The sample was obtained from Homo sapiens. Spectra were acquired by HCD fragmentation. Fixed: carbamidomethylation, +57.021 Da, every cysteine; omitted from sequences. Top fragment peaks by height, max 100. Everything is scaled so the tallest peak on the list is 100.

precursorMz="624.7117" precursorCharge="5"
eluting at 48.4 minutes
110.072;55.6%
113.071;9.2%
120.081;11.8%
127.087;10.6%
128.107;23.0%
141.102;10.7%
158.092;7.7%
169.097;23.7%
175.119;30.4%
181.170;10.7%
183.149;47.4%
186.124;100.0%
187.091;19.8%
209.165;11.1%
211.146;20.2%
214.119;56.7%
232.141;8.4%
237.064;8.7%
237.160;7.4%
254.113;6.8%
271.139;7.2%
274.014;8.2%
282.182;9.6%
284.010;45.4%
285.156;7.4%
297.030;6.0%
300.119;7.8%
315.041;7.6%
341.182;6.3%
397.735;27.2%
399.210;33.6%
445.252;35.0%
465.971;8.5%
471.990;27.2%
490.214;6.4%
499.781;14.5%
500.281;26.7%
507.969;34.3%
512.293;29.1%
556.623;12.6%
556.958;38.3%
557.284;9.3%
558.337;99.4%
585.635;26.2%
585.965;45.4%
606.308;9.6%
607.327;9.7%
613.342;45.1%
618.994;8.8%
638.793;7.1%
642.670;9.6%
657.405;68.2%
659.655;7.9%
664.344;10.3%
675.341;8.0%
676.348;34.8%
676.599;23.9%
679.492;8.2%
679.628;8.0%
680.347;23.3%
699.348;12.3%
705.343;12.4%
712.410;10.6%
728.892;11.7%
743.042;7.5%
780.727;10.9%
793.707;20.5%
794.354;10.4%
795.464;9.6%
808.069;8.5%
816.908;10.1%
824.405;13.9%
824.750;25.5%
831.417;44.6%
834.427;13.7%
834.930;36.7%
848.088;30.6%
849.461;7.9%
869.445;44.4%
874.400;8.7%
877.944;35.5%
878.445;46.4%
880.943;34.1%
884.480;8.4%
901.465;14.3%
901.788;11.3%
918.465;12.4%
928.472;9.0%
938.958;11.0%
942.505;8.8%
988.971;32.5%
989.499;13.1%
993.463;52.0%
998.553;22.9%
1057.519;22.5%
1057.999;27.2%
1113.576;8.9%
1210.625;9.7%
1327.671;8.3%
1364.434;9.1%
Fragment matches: 110.072 imm H, 120.081 imm F, 158.092 y_1-17, 175.119 y_1, 232.141 y_2, 271.139 internal NVG, 300.119 internal SPD, 341.182 internal PDK, 397.735 y_7^2, 445.252 y_4, 499.781 y_9^2, 556.623 y_15^3, 558.337 y_5, 585.635 y_16^3, 585.965 y_16^3 13C, 657.405 y_6, 664.344 y_12^2, 834.427 y_15^2, 877.944 y_16^2, 878.445 y_16^2 13C, 918.465 y_17-18^2, 998.553 y_9, 1113.576 y_10, 1327.671 y_12
Candidates: {"HIDERRICN(deam)AVSPDKDVDGFHVINVGR": "leaning, 80%", "HIDERRICNAVSPDKDVDGFHVINVGR at M+1": "doubtful, 10%"}
Either deamidation, or the instrument picked a heavier isotope.
From protein: Bifunctional methylenetetrahydrofolate dehydrogenase/cyclohydrolase, mitochondrial (MTHFD2, P13995); Protein's organism: Homo sapiens; Precursor neutral mass: 3118.522 Da